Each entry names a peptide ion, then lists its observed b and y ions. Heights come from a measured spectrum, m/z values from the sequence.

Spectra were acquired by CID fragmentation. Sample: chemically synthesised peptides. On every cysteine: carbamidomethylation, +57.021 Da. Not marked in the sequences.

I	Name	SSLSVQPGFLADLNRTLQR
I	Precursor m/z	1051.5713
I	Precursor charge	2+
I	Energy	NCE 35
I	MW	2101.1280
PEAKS
375.187|0.02 (b4+)
416.262|0.03 (y3+)
474.256|0.01 (b5+)
517.309|0.07 (y4+)
600.346|0.02 (y10++)
602.314|0.08 (b6+)
673.410|0.03 (y5+)
702.391|0.02 (y12++)
750.918|0.29 (y13++)
787.453|0.02 (y6+)
814.947|0.08 (y14++)
864.481|0.07 (y15++)
900.537|1.00 (y7+)
903.457|0.04 (b9+)
907.997|0.06 (y16++)
964.539|0.11 (y17++)
1015.564|0.05 (y8+)
1016.541|0.05 (b10+)
1086.601|0.02 (y9+)
1087.578|0.02 (b11+)
1199.686|0.02 (y10+)
1202.605|0.09 (b12+)
1346.754|0.01 (y11+)
1403.775|0.01 (y12+)
1500.828|0.08 (y13+)
1585.833|0.04 (b15+)
1628.887|0.01 (y14+)
1799.965|0.03 (b17+)
1928.024|0.12 (b18+)

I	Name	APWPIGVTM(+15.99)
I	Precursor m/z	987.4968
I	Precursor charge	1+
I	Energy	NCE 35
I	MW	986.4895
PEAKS
355.176|0.02 (b3+)
423.191|0.04 (y4+)
452.229|0.01 (b4+)
536.275|0.02 (y5+)
565.313|0.15 (b5+)
622.335|0.07 (b6+)
633.328|1.00 (y6+)
721.403|0.46 (b7+)
819.407|0.45 (y7+)
822.451|0.18 (b8+)
916.460|0.04 (y8+)

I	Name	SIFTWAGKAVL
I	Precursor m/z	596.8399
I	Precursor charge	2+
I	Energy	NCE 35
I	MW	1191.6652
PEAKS
201.123|0.02 (b2+)
231.170|0.04 (y2+)
302.207|0.01 (y3+)
348.192|0.01 (b3+)
430.302|0.02 (y4+)
446.240|0.03 (b8++)
449.239|0.03 (b4+)
481.758|0.35 (b9++)
487.324|0.11 (y5+)
496.782|0.05 (y9++)
531.293|1.00 (b10++)
558.361|0.10 (y6+)
635.319|0.02 (b5+)
706.356|0.05 (b6+)
744.440|0.04 (y7+)
763.377|0.01 (b7+)
845.488|0.03 (y8+)
891.472|0.06 (b8+)
962.509|0.51 (b9+)
992.556|0.04 (y9+)
1061.578|0.31 (b10+)

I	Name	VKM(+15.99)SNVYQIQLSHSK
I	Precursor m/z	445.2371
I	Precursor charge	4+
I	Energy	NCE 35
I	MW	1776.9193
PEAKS
271.492|0.01 (y7+++)
288.644|0.01 (b5++)
338.178|0.06 (b6++)
350.193|0.02 (y6++)
368.533|0.12 (y9+++)
371.204|0.02 (y3+)
375.206|0.01 (b3+)
401.556|0.05 (y10+++)
406.735|0.13 (y7++)
419.710|0.04 (b7++)
439.570|1.00 (y11+++)
458.236|0.05 (y4+)
462.238|0.21 (b4+)
470.764|0.17 (y8++)
483.739|0.07 (b8++)
517.593|0.03 (y13+++)
540.281|0.03 (b9++)
544.612|0.02 (b14+++)
552.296|0.59 (y9++)
560.291|0.17 (y14+++)
571.320|0.08 (y5+)
576.281|0.08 (b5+)
601.830|0.11 (y10++)
604.311|0.02 (b10++)
658.852|0.08 (y11++)
675.349|0.05 (b6+)
699.378|0.03 (y6+)
812.462|0.01 (y7+)

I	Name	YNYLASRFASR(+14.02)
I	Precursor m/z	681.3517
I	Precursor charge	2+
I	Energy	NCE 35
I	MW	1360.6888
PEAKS
276.167|0.13 (y2+)
278.114|1.00 (b2+)
325.690|0.06 (y5++)
347.204|0.12 (y3+)
369.206|0.11 (y6++)
404.725|0.12 (y7++)
434.719|0.02 (b7++)
441.177|0.84 (b3+)
461.267|0.19 (y8++)
494.272|0.60 (y4+)
508.253|0.05 (b8++)
542.799|0.32 (y9++)
543.772|0.08 (b9++)
554.261|0.11 (b4+)
587.288|0.13 (b10++)
599.820|0.28 (y10++)
625.298|0.24 (b5+)
650.373|0.50 (y5+)
712.330|0.08 (b6+)
737.405|0.13 (y6+)
808.442|0.22 (y7+)
868.431|0.31 (b7+)
921.526|0.10 (y8+)
1015.500|0.17 (b8+)
1084.590|0.05 (y9+)
1086.537|0.31 (b9+)
1173.569|0.78 (b10+)

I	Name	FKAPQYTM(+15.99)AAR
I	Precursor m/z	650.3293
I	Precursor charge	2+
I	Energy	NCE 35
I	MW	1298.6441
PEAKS
276.171|0.24 (b2+)
317.193|0.01 (y3+)
347.208|0.24 (b3+)
364.673|0.02 (y6++)
464.229|0.02 (y4+)
477.229|0.14 (y8++)
512.748|0.21 (y9++)
565.276|0.04 (y5+)
576.795|0.05 (y10++)
728.340|0.07 (y6+)
735.382|0.02 (b6+)
856.398|0.03 (y7+)
953.451|1.00 (y8+)
1024.488|0.49 (y9+)
1125.540|0.03 (b10+)
1152.583|0.02 (y10+)

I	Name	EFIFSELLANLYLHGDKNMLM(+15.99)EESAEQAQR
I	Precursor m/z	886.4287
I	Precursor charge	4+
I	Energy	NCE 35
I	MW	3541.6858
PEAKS
277.118|0.04 (b2+)
303.178|0.05 (y2+)
351.680|0.01 (y6++)
374.215|0.10 (y3+)
390.202|0.05 (b3+)
395.196|0.02 (y7++)
459.717|0.02 (y8++)
502.273|0.16 (y4+)
524.239|0.02 (y9++)
537.271|0.02 (b4+)
597.756|0.04 (y10++)
599.270|0.01 (y15+++)
624.303|0.02 (b5+)
631.316|0.31 (y5+)
664.347|0.02 (b17+++)
701.658|0.03 (y18+++)
702.353|0.22 (y6+)
719.819|0.04 (y12++)
746.042|0.02 (b19+++)
753.345|0.04 (b6+)
756.012|0.13 (y19+++)
783.736|0.06 (b20+++)
789.385|0.40 (y7+)
793.707|0.03 (y20+++)
831.721|0.32 (y21+++)
832.748|0.11 (b21+++)
840.888|0.05 (y14++)
845.946|0.03 (b14++)
855.400|0.62 (y22+++)
866.429|0.13 (b7+)
874.456|0.08 (b15++)
875.762|0.03 (b22+++)
893.095|0.04 (y23+++)
898.401|0.02 (y15++)
918.428|0.19 (y8+)
926.912|0.05 (y16++)
930.790|0.39 (y24+++)
931.970|0.15 (b16++)
947.787|0.12 (b24+++)
971.466|0.04 (b25+++)
973.804|0.34 (y25+++)
979.513|0.08 (b8+)
996.017|0.07 (b17++)
1002.815|0.84 (y26+++)
1014.481|0.03 (b26+++)
1047.470|0.24 (y9+)
1050.551|0.07 (b9+)
1051.983|1.00 (y18++)
1053.039|0.45 (b18++)
1057.167|0.13 (b27+++)
1080.846|0.43 (b28+++)
1089.532|0.26 (y28+++)
1118.559|0.11 (b19++)
1123.532|0.15 (b29+++)
1133.515|0.05 (y19++)
1138.555|0.02 (y29+++)
1164.594|0.02 (b10+)
1175.101|0.10 (b20++)
1190.057|0.01 (y20++)
1194.505|0.03 (y10+)
1247.078|0.03 (y21++)
1248.619|0.10 (b21++)
1277.678|0.03 (b11+)
1282.597|0.01 (y22++)
1313.140|0.05 (b22++)
1377.661|0.07 (b23++)
1395.681|0.01 (y24++)
1421.177|0.04 (b24++)
1521.217|0.03 (b26++)

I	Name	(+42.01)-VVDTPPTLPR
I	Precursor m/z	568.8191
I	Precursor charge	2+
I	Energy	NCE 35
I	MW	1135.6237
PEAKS
175.119|0.03 (y1+)
241.155|0.04 (b2+)
272.172|0.19 (y2+)
340.708|0.06 (y6++)
356.182|0.08 (b3+)
385.256|0.08 (y3+)
391.232|0.05 (y7++)
448.745|0.01 (y8++)
457.229|0.48 (b4+)
486.303|0.02 (y4+)
498.280|0.24 (y9++)
554.282|0.09 (b5+)
583.356|0.05 (y5+)
651.335|0.02 (b6+)
680.409|1.00 (y6+)
752.383|0.07 (b7+)
781.457|0.13 (y7+)
865.467|0.12 (b8+)
896.484|0.16 (y8+)
962.519|0.02 (b9+)

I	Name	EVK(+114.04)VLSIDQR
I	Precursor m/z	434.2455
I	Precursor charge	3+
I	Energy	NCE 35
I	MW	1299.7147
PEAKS
175.119|0.01 (y1+)
209.606|0.03 (y3++)
229.118|0.06 (b2+)
266.148|0.31 (y4++)
285.666|0.01 (b4++)
303.178|0.22 (y2+)
309.664|0.65 (y5++)
342.208|0.08 (b5++)
366.206|0.31 (y6++)
385.724|0.03 (b6++)
415.740|0.05 (y7++)
418.204|1.00 (y3+)
471.256|0.02 (b3+)
499.779|0.04 (b8++)
531.289|0.39 (y4+)
536.809|0.16 (y8++)
618.321|0.84 (y5+)
683.409|0.03 (b5+)
731.405|0.03 (y6+)
770.441|0.02 (b6+)

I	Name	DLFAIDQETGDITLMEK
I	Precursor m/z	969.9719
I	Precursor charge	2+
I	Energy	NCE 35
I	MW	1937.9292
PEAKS
276.155|0.05 (y2+)
376.187|0.15 (b3+)
407.196|0.36 (y3+)
447.224|0.44 (b4+)
504.258|0.08 (y9++)
520.280|0.46 (y4+)
560.308|0.23 (b5+)
568.779|0.13 (y10++)
621.328|0.77 (y5+)
632.808|0.23 (y11++)
675.335|0.28 (b6+)
734.412|0.36 (y6+)
746.864|0.31 (y13++)
782.382|0.08 (y14++)
803.393|0.21 (b7+)
849.439|0.38 (y7+)
855.916|0.59 (y15++)
906.460|0.67 (y8+)
912.458|0.05 (y16++)
932.436|0.87 (b8+)
1007.508|0.77 (y9+)
1033.484|0.56 (b9+)
1090.505|0.15 (b10+)
1136.550|0.41 (y10+)
1205.532|0.38 (b11+)
1264.609|0.41 (y11+)
1318.616|0.95 (b12+)
1379.636|1.00 (y12+)
1419.664|0.33 (b13+)
1492.720|0.26 (y13+)
1532.748|0.28 (b14+)
1563.757|0.28 (y14+)
1663.788|0.31 (b15+)
1792.831|0.33 (b16+)

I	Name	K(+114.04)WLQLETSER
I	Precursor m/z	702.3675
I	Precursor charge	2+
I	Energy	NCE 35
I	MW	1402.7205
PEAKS
304.162|0.02 (y2+)
311.146|0.04 (y5++)
391.194|0.12 (y3+)
392.229|0.02 (b5++)
429.224|0.28 (b2+)
456.751|0.09 (b6++)
488.259|0.03 (y8++)
492.241|0.30 (y4+)
507.274|0.02 (b7++)
542.309|0.36 (b3+)
550.790|0.03 (b8++)
581.299|0.02 (y9++)
615.312|0.02 (b9++)
621.284|0.27 (y5+)
670.367|0.44 (b4+)
734.368|0.40 (y6+)
783.451|0.11 (b5+)
862.427|0.58 (y7+)
912.494|0.13 (b6+)
975.511|1.00 (y8+)
1013.541|0.04 (b7+)
1100.573|0.05 (b8+)
1161.590|0.04 (y9+)
1229.616|0.02 (b9+)

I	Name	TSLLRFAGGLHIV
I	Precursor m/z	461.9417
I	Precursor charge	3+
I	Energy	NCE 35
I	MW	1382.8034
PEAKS
189.087|0.12 (b2+)
231.170|0.01 (y2+)
298.182|0.03 (y6++)
302.171|0.02 (b3+)
359.716|0.02 (b6++)
368.229|0.01 (y3+)
395.235|0.14 (b7++)
407.235|0.02 (y8++)
415.255|0.02 (b4+)
423.745|0.02 (b8++)
485.285|0.11 (y9++)
538.335|0.02 (y5+)
541.827|0.51 (y10++)
571.356|0.03 (b5+)
577.327|0.07 (b11++)
595.356|0.20 (y6+)
598.369|1.00 (y11++)
633.870|0.04 (b12++)
641.885|0.23 (y12++)
666.393|0.02 (y7+)

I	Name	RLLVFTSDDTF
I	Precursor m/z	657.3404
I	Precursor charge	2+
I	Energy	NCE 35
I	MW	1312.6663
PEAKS
267.134|0.06 (y2+)
383.277|0.07 (b3+)
482.345|0.29 (b4+)
497.188|0.02 (y4+)
524.277|0.02 (b9++)
574.801|1.00 (b10++)
584.220|0.10 (y5+)
629.413|0.26 (b5+)
685.268|0.12 (y6+)
730.461|0.13 (b6+)
817.493|0.06 (b7+)
832.336|0.20 (y7+)
931.404|0.05 (y8+)
932.520|0.05 (b8+)
1047.547|0.09 (b9+)
1148.595|0.17 (b10+)